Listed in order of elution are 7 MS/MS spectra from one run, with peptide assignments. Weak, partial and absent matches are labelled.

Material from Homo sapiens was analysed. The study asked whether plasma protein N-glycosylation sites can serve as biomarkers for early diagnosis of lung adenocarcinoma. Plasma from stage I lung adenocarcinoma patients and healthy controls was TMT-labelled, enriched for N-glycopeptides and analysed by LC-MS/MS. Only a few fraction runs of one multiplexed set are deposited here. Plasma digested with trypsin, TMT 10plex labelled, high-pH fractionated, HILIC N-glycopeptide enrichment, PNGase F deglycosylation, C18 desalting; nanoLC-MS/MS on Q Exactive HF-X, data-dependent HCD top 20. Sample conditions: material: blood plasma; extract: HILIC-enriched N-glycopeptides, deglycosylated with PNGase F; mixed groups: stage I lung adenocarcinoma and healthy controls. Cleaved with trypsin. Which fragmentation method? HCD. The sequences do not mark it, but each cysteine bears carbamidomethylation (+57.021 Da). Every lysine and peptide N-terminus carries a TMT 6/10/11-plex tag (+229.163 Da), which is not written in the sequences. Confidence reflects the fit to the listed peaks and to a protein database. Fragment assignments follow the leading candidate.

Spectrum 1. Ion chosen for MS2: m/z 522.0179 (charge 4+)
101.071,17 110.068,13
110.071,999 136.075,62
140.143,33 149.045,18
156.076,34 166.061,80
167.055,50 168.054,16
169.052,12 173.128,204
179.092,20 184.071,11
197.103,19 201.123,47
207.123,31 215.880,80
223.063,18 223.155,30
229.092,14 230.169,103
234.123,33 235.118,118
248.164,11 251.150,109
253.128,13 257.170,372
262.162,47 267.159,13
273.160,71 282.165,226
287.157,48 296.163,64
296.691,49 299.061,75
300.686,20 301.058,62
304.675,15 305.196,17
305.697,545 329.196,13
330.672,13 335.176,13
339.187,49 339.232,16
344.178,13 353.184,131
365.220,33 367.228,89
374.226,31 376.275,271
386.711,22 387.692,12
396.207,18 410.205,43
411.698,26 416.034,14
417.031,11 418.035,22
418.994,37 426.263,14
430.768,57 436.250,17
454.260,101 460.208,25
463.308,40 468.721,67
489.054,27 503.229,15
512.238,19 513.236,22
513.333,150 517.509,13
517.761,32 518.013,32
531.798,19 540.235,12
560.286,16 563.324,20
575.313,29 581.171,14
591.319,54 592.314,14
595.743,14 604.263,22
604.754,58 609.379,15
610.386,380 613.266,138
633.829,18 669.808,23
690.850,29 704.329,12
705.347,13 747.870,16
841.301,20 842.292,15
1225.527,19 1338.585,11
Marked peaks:
- 110.07: immonium H
- 207.12: internal-HP-CO
- 223.16: internal-LH-CO
- 229.09: internal-NN
- 230.17: whole tag
- 235.12: internal-HP
- 251.15: internal-LH
- 257.17: y2++
- 287.16: b3-H2O++
- 296.16: b3++
- 305.70: y3++
- 339.23: a1
- 344.18: b4-H2O++
- 353.18: b4++
- 367.23: b1
- 374.23: y4++
- 376.28: y1
- 410.21: b5++
- 426.26: a2
- 430.77: y5++
- 436.25: b2-H2O
- 454.26: b2
- 513.33: y2
- 531.80: y7++
- 563.32: a3
- 575.31: y8++
- 591.32: b3
- 610.39: y3
Putative IDs: {"HSHNNN[Deamidated]SSDLHPHK selected as M+2": "80%", "HSHNNNSSDLHPHK selected as M+3": "5%", "something else": "15%"}
The 1 Da shift has two readings: isotope or deamidation.
Protein: Histidine-rich glycoprotein (HRG, P04196)
Location: 340-353
Neutral mass: 2084.042 Da (M+2 peak)

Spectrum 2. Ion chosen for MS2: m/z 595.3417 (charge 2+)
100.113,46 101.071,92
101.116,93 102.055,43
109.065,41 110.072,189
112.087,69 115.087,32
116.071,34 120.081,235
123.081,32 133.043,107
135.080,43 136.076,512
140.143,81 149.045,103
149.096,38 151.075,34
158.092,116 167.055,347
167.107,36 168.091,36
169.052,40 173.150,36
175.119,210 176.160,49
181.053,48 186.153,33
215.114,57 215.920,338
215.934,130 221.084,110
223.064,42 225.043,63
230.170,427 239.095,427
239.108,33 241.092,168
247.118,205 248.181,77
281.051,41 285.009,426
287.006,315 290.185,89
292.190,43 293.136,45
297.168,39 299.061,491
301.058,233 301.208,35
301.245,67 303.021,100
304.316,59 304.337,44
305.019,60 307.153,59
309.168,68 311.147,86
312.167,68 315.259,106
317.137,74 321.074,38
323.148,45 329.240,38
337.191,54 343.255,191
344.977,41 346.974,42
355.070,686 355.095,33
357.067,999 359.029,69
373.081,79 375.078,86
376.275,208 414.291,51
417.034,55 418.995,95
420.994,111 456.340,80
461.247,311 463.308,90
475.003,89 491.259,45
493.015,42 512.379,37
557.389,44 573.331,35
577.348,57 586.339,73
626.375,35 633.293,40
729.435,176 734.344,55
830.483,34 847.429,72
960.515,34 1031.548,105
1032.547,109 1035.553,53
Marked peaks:
- 101.07: immonium Q
- 112.09: immonium R-NH3
- 158.09: y1-NH3
- 175.12: y1
- 215.11: y2-NH3
- 230.17: whole tag
- 315.26: a1
- 343.26: b1
- 456.34: b2
- 461.25: y4
- 557.39: b3
- 586.34: precursor-H2O++
- 633.29: y6
- 729.44: b5
- 734.34: y7
- 830.48: b6
- 847.43: y8
Putative IDs: {"LLTGDTQGR": "80%", "something else": "20%"}
Neutral mass: 1188.669 Da

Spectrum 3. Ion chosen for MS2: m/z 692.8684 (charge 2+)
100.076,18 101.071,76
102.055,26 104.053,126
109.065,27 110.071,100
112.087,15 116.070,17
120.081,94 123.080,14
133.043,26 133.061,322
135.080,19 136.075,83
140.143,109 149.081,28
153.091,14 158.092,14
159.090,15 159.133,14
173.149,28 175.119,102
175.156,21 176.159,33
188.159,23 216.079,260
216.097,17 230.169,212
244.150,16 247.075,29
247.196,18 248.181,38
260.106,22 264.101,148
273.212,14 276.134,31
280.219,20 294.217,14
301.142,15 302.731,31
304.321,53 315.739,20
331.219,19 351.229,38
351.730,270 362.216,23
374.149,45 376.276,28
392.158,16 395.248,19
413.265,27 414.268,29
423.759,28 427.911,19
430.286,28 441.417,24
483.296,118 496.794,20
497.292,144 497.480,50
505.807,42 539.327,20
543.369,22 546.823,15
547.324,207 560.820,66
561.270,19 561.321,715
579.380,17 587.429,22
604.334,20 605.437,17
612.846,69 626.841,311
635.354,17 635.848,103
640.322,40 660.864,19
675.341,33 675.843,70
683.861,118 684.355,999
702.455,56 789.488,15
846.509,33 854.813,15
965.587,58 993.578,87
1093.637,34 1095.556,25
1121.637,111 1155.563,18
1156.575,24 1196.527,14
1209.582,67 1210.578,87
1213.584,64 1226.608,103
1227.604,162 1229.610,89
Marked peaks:
- 101.07: immonium Q
- 104.05: immonium M
- 120.08: immonium F
- 133.06: y1
- 230.17: whole tag
- 247.08: y2-NH3
- 260.11: internal-QM
- 264.10: y2
- 276.13: internal-FQ
- 374.15: y3-H2O
- 392.16: y3
- 423.76: b4++
- 497.29: b5++
- 561.32: b6++
- 587.43: b1
- 626.84: b7++
- 683.86: precursor-H2O++
- 684.36: precursor-NH3++
- 702.46: b2
- 789.49: b3
- 846.51: b4
- 965.59: a5
- 993.58: b5
- 1093.64: a6
- 1121.64: b6
Putative IDs: {"KDSGFQMN": "99%"}
Error: +0.0 ppm
Matched intensity: 53%
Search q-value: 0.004
Protein: Serotransferrin (TF, P02787)
Location: 122-129
Neutral mass: 1383.722 Da
Peptide ends: one end was not made by the enzyme
Residues whose order the peaks leave open: none

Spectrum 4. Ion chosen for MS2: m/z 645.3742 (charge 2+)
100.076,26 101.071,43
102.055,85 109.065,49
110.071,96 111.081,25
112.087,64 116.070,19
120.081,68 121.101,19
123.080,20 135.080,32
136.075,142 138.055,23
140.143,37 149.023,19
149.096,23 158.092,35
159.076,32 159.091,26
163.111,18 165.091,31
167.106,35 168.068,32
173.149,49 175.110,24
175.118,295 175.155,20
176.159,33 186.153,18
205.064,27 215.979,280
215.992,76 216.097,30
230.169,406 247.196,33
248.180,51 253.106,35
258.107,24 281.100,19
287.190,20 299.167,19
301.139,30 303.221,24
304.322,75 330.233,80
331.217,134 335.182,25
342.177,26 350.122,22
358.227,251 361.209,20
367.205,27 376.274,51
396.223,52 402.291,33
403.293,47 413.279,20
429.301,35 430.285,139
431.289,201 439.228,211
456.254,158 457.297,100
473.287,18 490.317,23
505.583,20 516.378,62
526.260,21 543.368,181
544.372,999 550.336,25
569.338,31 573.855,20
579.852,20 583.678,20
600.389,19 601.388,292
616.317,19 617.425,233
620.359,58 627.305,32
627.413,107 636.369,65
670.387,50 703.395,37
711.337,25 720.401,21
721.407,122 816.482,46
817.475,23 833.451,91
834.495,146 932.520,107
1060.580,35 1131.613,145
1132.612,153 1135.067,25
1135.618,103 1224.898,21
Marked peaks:
- 101.07: immonium Q
- 112.09: immonium R-NH3
- 136.08: immonium Y
- 158.09: y1-NH3
- 175.12: y1
- 230.17: whole tag
- 330.23: a1
- 342.18: y3-NH3
- 358.23: b1
- 429.30: a2
- 439.23: y4-NH3
- 456.25: y4
- 457.30: b2
- 569.34: y5
- 620.36: b3
- 636.37: precursor-H2O++
- 670.39: y6
- 703.40: b4-H2O
- 721.41: b4
- 816.48: b5-H2O
- 833.45: y7
- 834.50: b5
- 932.52: y8
Putative IDs: {"QVYTLPPSR": "99%"}
Error: -0.3 ppm
Matched intensity: 34%
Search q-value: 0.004
Neutral mass: 1288.734 Da
Peptide ends: one end was not made by the enzyme
Residues whose order the peaks leave open: P6-S8

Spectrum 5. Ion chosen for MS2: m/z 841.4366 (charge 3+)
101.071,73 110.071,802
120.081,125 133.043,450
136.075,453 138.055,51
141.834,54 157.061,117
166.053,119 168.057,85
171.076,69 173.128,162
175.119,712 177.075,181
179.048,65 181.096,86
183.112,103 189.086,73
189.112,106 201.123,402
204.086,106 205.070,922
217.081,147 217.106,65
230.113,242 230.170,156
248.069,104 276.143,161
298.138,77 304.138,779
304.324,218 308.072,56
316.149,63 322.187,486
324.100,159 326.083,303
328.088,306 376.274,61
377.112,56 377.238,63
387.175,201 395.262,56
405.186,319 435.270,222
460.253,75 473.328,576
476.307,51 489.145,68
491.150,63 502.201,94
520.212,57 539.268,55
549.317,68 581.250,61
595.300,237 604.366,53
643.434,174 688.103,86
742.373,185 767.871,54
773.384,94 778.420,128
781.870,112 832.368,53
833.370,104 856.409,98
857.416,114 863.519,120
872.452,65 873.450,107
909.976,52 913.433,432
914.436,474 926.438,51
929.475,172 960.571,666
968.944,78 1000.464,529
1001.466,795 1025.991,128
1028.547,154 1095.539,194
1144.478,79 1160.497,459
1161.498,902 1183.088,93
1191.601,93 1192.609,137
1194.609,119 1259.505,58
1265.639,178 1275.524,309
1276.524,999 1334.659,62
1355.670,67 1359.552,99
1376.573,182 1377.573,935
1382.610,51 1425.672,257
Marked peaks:
- 101.07: immonium Q
- 110.07: immonium H
- 120.08: immonium F
- 133.04: immonium C(cam)
- 136.08: immonium Y
- 230.17: whole tag
- 376.27: y1
- 377.24: b1
- 473.33: y2
- 476.31: b2
- 549.32: y8++
- 604.37: b3
- 643.43: y4
- 863.52: y6
- 960.57: y7
- 1192.61: b9
Putative IDs: {"FVQGN[Deamidated]STEVACHPGYGLPK selected as M+2": "80%", "something else": "20%"}
Neutral mass: 2521.288 Da (M+2 peak)

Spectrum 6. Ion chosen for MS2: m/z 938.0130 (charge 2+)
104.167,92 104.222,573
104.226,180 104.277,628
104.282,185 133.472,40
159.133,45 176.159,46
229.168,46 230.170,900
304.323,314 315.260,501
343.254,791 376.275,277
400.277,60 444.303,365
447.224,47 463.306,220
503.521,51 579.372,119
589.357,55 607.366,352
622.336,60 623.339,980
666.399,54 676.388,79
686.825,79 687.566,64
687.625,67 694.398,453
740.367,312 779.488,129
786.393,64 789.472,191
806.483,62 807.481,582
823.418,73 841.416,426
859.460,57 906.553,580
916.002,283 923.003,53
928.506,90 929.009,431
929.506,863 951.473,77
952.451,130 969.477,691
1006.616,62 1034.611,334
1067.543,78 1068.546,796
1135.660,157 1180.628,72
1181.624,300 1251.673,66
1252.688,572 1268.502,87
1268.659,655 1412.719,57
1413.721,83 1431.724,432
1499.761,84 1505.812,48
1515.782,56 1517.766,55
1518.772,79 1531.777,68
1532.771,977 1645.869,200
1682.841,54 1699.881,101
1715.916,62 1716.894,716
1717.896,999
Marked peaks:
- 230.17: whole tag
- 315.26: a1
- 343.25: b1
- 376.28: y1
- 444.30: b2
- 463.31: y2
- 579.37: a3
- 589.36: b3-H2O
- 607.37: b3
- 623.34: y3
- 666.40: a4
- 676.39: b4-H2O
- 694.40: b4
- 779.49: a5
- 789.47: b5-H2O
- 807.48: b5
- 906.55: b6
- 928.51: precursor-NH3++
- 929.01: precursor-NH3++ M+1
- 929.51: precursor-NH3++ M+2
- 1006.62: a7
- 1034.61: b7
- 1135.66: b8
Putative IDs: {"ITYSIVQTN[Deamidated]CSK selected as M+2": "85%", "ITYSIVQTNCSK selected as M+3": "5%"}
The 1 Da shift has two readings: isotope or deamidation.
Matched intensity: 43%
Protein: Kininogen-1 (KNG1, P01042)
Location: 197-208
Neutral mass: 1874.011 Da (M+2 peak)
Residues whose order the peaks leave open: none

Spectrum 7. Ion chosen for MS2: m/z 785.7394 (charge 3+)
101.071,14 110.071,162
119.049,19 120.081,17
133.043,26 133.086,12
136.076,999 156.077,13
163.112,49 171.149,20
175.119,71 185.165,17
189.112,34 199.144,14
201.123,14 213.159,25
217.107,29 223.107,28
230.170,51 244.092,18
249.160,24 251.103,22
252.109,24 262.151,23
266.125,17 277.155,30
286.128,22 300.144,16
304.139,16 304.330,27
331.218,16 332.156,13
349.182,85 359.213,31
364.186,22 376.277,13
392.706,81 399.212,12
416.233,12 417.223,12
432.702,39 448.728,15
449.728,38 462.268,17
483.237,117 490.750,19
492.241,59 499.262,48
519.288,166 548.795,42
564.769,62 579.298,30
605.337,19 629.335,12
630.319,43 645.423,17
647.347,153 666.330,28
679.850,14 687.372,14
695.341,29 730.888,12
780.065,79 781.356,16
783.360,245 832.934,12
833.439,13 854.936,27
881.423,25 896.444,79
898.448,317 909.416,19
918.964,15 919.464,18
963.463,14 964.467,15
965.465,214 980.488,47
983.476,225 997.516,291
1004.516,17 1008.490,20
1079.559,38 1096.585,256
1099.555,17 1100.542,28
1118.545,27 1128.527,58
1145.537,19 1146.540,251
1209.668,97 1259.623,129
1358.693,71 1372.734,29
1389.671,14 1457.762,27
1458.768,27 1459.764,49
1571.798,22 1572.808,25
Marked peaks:
- 101.07: immonium Q
- 110.07: immonium H
- 136.08: immonium Y
- 171.15: internal-VV-CO
- 175.12: y1
- 185.17: internal-IV-CO
- 199.14: internal-VV
- 201.12: internal-IS
- 213.16: internal-IV
- 223.11: internal-YS-CO
- 230.17: whole tag
- 249.16: internal-YI-CO
- 251.10: internal-YS
- 252.11: internal-NH
- 262.15: y2
- 266.13: internal-HQ
- 277.16: internal-YI
- 331.22: a1
- 332.16: y3-NH3
- 349.18: y3
- 359.21: b1
- 364.19: internal-ISY
- 392.71: y7++
- 416.23: b2
- 449.73: y8++
- 462.27: y4
- 490.75: y9-NH3++
- 499.26: y9++
- 519.29: y5
- 548.80: y10++
- 579.30: b3
- 605.34: y11++
- 629.34: y6-H2O
- 630.32: y6-NH3
- 647.35: y6
- 666.33: b4
- 781.36: b5
- 881.42: y8-NH3
- 898.45: y8
- 963.46: b7-H2O
- 964.47: b7-H2O M+1
- 965.47: b7-H2O M+2
- 980.49: y9-NH3
- 997.52: y9
- 1079.56: y10-NH3
- 1096.59: y10
- 1209.67: y11
- 1372.73: y12
- 1459.76: y13
Putative IDs: {"EGYSN[Deamidated]ISYIVVNHQGISSR selected as M+2": "90%"}
Matched intensity: 64%
Protein: Selenoprotein P (SELENOP, P49908)
Location: 79-97
Neutral mass: 2354.196 Da (M+2 peak)
Residues whose order the peaks leave open: none